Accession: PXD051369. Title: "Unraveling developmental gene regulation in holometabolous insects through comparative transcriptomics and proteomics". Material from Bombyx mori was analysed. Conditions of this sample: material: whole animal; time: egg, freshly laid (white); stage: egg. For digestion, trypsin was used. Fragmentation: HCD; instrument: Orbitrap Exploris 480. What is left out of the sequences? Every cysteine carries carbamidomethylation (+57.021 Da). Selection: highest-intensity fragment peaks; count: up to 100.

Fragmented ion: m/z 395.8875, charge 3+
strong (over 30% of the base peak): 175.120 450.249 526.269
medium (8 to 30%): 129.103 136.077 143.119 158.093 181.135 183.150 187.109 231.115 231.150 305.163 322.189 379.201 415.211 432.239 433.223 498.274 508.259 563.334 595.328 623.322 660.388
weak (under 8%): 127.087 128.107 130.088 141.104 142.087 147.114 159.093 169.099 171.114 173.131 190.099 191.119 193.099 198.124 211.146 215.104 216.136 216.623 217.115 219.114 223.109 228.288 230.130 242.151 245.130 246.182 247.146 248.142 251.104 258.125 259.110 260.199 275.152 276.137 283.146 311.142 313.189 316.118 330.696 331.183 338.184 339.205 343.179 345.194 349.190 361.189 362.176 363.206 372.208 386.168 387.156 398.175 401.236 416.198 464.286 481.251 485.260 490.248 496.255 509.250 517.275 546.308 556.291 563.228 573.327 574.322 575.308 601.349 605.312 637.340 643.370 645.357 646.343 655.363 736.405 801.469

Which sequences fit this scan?
KSYFPIQFR
Confidence in the match: 99%

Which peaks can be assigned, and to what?
- imm. Y, 136.08
- y1-NH3, 158.09
- y1, 175.12
- int. PI-CO, 183.15
- b2-H2O, 198.12
- int. PI, 211.15
- b2, 216.14
- y3-NH3^2+, 217.12
- int. SY-CO, 223.11
- int. IQ, 242.15
- int. FP, 245.13
- int. QF-CO, 248.14
- int. SY, 251.10
- int. QF, 276.14
- int. YF-CO, 283.15
- y2-NH3, 305.16
- int. YF, 311.14
- y2, 322.19
- y5^2+, 330.70
- int. PIQ, 339.21
- b3-H2O, 361.19
- b3-NH3, 362.18
- b3, 379.20
- int. SYF, 398.18
- y3-H2O, 432.24
- y3-NH3, 433.22
- y3, 450.25
- a4, 498.27
- b4-H2O, 508.26
- b4, 526.27
- y4-NH3, 546.31
- y4, 563.33
- a5, 595.33
- b5-H2O, 605.31
- b5, 623.32
- y5, 660.39
- b6, 736.41

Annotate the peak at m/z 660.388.
Ion y5 is the peak at m/z 660.388: the last 5 residues (PIQFR), charge 1+.

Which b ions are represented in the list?
b2, b3, b4, b5 and b6.

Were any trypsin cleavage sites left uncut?
The enzyme failed to cut after K1, giving a count of 1.